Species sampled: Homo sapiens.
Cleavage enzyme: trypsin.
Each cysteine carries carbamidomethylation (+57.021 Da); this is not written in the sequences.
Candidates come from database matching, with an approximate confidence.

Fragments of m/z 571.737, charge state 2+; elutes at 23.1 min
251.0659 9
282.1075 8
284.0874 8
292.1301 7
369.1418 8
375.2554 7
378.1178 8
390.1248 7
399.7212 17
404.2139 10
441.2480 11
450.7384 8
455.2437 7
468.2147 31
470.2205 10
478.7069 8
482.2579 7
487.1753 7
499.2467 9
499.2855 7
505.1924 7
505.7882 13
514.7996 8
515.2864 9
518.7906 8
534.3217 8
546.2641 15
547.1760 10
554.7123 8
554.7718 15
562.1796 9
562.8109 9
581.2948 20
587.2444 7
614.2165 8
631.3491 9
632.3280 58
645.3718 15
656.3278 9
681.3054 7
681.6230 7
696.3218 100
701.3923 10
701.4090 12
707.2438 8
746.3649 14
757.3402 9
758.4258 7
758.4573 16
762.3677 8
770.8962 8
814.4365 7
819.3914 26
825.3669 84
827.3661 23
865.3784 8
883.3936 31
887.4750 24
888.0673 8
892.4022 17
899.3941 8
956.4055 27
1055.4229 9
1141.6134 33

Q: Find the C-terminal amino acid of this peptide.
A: K, that is, lysine.

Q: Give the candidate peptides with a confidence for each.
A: ADMEDLM(+15.99)SSK [99%]

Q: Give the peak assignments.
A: 468.2147 = y(4), 581.2948 = y(5) +L, 696.3218 = y(6) +D, 825.3669 = y(7) +E, 956.4055 = y(8) +M, 478.7069 = y(8)^2, 562.1796 = b(5), 404.2139 = y(4)-64, 632.3280 = y(6)-64, 892.4022 = y(8)-64, 505.1924 = internal EDLM(+15.99)